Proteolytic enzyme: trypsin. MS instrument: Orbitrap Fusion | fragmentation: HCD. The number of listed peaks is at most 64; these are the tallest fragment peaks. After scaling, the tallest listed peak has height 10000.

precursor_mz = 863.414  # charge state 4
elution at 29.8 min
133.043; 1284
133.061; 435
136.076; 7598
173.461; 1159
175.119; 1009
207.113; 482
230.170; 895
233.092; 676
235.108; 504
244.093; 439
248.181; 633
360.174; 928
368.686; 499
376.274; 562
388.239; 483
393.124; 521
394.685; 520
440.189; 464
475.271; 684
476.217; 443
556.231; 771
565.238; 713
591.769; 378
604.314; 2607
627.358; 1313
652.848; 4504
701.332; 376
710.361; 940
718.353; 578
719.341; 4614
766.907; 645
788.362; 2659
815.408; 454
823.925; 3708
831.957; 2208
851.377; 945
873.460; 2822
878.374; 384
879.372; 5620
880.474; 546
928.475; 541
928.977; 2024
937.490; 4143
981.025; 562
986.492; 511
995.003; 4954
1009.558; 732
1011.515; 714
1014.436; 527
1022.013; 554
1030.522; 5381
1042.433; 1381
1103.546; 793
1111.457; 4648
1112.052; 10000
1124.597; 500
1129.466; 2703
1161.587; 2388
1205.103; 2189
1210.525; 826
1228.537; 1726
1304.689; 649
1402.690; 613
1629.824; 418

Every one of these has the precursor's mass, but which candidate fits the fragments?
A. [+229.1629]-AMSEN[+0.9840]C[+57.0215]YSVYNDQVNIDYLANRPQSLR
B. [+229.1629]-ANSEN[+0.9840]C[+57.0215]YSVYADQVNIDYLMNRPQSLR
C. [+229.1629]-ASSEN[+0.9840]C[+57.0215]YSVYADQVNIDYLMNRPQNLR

Pick C, [+229.1629]-ASSEN[+0.9840]C[+57.0215]YSVYADQVNIDYLMNRPQNLR. Matched ions (b and y): 1 for A, 1 for B and 22 for C.

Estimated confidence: 0.99
Assignments: 133.043: Imm-C(cam), 136.076: Imm-Y, 175.119: y1, 207.113: internal YA-CO, 230.170: cleaved tag, 235.108: internal YA, 244.093: internal DQ, 388.239: b2, 475.271: b3, 604.314: b4, 627.358: y5, 652.848: y10++, 701.332: b5-H2O, 710.361: y11++, 719.341: b5, 766.907: y12++, 788.362: y26++++, 815.408: y13-NH3++, 823.925: y13++, 851.377: a6, 873.460: y14++, 879.372: b6, 880.474: y7-NH3, 928.977: y15-NH3++, 937.490: y15++, 986.492: y16-NH3++, 995.003: y16++, 1011.515: y8-NH3, 1014.436: a7, 1022.013: y17-NH3++, 1030.522: y17++, 1042.433: b7, 1103.546: y18-NH3++, 1111.457: b8-H2O, 1112.052: y18++, 1124.597: y9-NH3, 1129.466: b8, 1161.587: y19++, 1205.103: y20++, 1210.525: b9-H2O, 1228.537: b9, 1304.689: y10, 1402.690: y11-NH3, 1629.824: y13-NH3